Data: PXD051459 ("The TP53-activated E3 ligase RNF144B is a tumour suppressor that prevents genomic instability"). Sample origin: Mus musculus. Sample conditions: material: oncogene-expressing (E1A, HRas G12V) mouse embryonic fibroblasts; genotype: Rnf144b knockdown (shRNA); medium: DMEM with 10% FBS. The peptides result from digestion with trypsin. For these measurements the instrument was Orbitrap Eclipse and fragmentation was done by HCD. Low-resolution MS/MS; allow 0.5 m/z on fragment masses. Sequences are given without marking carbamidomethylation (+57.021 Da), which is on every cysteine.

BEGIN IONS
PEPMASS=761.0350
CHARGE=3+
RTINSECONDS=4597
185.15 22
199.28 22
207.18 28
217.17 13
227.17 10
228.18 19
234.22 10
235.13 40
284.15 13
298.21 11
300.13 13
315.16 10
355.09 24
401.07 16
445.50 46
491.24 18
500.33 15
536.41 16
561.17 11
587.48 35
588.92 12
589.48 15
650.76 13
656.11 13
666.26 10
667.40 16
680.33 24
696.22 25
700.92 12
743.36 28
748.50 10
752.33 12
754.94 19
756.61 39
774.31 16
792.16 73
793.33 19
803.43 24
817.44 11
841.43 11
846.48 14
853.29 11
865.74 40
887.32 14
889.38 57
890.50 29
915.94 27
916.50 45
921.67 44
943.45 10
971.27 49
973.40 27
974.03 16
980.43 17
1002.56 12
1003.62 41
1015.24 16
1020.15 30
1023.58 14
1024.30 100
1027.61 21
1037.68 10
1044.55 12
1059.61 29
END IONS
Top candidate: YATDTFAGLCHQLTN(+0.98)ALVER
P(correct): 98%
Molecular formula: C99H153N27O33S
Calculated mass: 2280.0845 Da
Mass error: -0.6 ppm
Bond coverage: 11 of 19
Observed mass: 2280.083 Da
Annotated peaks: a2 207.18 | b2 235.13 | y5 587.48 | b7-H2O 752.33 | y13++ 756.61 | y14++ 792.16 | y7 803.43 | y15++ 865.74 | y16++ 915.94 | y8 916.50 | y17++ 973.40 | y18++ 1024.30 | y9 1044.55 | y19++ 1059.61